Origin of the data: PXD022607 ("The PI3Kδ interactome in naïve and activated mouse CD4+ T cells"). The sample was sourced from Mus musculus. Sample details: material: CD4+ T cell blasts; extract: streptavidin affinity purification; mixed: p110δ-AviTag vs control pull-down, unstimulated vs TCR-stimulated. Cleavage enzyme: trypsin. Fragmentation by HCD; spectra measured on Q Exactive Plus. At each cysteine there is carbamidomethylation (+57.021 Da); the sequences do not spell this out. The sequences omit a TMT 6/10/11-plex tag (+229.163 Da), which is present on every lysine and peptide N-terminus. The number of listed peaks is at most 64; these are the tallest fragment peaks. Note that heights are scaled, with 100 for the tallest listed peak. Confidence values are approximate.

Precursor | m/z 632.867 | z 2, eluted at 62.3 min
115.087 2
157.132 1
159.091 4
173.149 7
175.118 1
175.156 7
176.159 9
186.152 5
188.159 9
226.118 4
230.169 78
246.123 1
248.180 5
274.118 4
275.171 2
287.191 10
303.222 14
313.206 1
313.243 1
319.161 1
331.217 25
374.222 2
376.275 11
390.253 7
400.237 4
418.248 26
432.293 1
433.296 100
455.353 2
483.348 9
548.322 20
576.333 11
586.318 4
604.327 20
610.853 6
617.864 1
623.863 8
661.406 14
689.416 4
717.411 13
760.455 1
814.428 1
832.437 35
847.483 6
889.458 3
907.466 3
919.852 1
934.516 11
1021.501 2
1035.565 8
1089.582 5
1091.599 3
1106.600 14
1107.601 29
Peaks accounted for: [(433.296, "y2"), (230.169, "cleaved tag"), (832.437, "b5"), (418.248, "b2"), (331.217, "b1"), (548.322, "y3"), (604.327, "b3"), (303.222, "a1"), (661.406, "y4"), (717.411, "b4"), (576.333, "a3"), (376.275, "y1"), (934.516, "y6"), (623.863, "parent-18(2+)"), (390.253, "a2"), (847.483, "y5"), (586.318, "b3-18"), (159.091, "Imm-W"), (400.237, "b2-18"), (274.118, "int. SW"), (689.416, "a4"), (889.458, "b6"), (814.428, "b5-18"), (246.123, "int. SW-28")]
Proposed peptide: TSWLDGK
How sure: 99%
Elemental formula: C52[13C]8H95N11[15N]2O16
Theoretical neutral mass: 1263.7229 Da
Protein match: Peptidyl-prolyl cis-trans isomerase B (Ppib, P24369)
Residues: 159-165
Protein's organism: Mus musculus
Measured neutral mass: 1263.719 Da
Stretches of unproven order: none